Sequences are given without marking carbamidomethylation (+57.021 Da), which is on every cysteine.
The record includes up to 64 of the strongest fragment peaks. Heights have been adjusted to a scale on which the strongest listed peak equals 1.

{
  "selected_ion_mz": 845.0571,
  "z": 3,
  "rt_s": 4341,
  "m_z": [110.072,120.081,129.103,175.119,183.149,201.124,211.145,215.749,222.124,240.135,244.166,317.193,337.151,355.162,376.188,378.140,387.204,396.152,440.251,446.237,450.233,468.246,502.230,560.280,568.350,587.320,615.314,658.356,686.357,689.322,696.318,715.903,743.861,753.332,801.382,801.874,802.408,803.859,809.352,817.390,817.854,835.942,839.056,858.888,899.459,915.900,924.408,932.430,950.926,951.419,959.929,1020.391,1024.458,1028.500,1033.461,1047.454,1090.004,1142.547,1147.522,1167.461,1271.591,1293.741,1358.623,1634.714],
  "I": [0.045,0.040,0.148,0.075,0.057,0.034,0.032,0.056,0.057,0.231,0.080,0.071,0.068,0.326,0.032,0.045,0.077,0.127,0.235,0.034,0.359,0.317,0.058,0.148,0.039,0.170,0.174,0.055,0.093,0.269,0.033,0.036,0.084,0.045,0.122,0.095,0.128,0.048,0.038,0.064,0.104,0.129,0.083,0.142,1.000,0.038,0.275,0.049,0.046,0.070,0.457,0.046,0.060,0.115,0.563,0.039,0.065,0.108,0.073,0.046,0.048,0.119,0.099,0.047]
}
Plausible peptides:
1. [Gln->pyro-Glu]-QKDIFAMDDKSENEPIENEAAR (99%)
Monoisotopic mass: 2532.1438 Da; Matched intensity: 84%; Cleavages seen: 19 of 21; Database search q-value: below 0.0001; Protein's organism: Mus musculus; Observed mass: 2532.149 Da; Order not fixed by the main ion series: Q1-K2
Annotation:
899.459	y_8
1033.461	y_18(2+)
959.929	y_17(2+)
450.233	y_8(2+)
355.162	b_3
468.246	b_4
924.408	y_16(2+)
689.322	y_6
440.251	a_4
240.135	b_2
615.314	b_5
587.320	a_5
560.280	y_5
858.888	y_15(2+)
802.408	y_7
801.382	y_14(2+)
1028.500	y_9
1142.547	y_10
817.854	b_14(2+)
1358.623	y_12
686.357	b_6
743.861	y_13(2+)
839.056	p-H2O(3+)
175.119	y_1
1147.522	y_20(2+)
317.193	y_3
951.419	y_17-NH3(2+)
337.151	b_3-H2O
1090.004	y_19(2+)
817.390	b_7
1024.458	y_18-H2O(2+)
183.149	internal PI-CO
222.124	b_2-H2O
658.356	a_6
1271.591	y_11
1634.714	b_14
950.926	y_17-H2O(2+)
753.332	b_13(2+)
120.081	immonium F
1047.454	b_9
915.900	y_16-NH3(2+)
446.237	y_4
696.318	b_12(2+)
211.145	internal PI
376.188	internal DIF

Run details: The sample was prepared from Mus musculus. The sample: genotype: wild type; health: healthy. The proteins were cleaved with trypsin. Tandem mass spectra were obtained on Q Exactive HF-X by means of HCD fragmentation.